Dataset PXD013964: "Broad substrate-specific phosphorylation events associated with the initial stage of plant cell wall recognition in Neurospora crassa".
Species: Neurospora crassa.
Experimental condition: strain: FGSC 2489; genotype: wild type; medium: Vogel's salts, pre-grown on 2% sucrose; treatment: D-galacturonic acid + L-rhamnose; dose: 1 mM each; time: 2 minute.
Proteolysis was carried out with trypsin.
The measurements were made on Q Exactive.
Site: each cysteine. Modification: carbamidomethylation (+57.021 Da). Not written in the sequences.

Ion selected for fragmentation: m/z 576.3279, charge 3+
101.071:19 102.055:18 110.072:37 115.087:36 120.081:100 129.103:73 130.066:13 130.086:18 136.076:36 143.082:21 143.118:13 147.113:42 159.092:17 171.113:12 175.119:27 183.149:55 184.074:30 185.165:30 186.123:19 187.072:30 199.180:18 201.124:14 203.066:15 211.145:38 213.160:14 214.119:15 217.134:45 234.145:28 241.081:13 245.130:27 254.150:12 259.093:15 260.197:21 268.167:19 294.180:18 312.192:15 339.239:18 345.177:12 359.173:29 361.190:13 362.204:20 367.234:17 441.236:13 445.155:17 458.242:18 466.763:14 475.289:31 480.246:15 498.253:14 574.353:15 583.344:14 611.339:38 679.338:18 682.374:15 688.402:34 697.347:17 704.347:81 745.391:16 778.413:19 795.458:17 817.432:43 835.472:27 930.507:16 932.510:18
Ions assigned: imm Q = 101.071, imm E = 102.055, imm F = 120.081, y1-H2O+ = 129.103, y1-NH3+ = 130.086, y1+ = 147.113, a2+ = 183.149, b2+ = 211.145, y2+ = 234.145, internal PIT-H2O = 294.180, internal PIT = 312.192, y3-NH3+ = 345.177, internal PFN = 359.173, internal FNV = 361.190, y3+ = 362.204, internal PITE = 441.236, y8-NH3++ = 458.242, y8++ = 466.763, y4+ = 475.289, internal PITEG = 498.253, y5+ = 574.353, a6+ = 583.344, b6+ = 611.339, y6+ = 688.402, b8+ = 795.458, y7+ = 835.472, y8+ = 932.510
Sequence: LPITEGLAPFNVLQSK
Est. probability: 98%
PTMs: none
Formula: C80H131N19O23
Calculated mass: 1725.9665 Da
Error: -2.7 ppm
Share of listed intensity explained: 47%
Order not fixed by the main ion series: L1-P2, I3-G6, L7-A8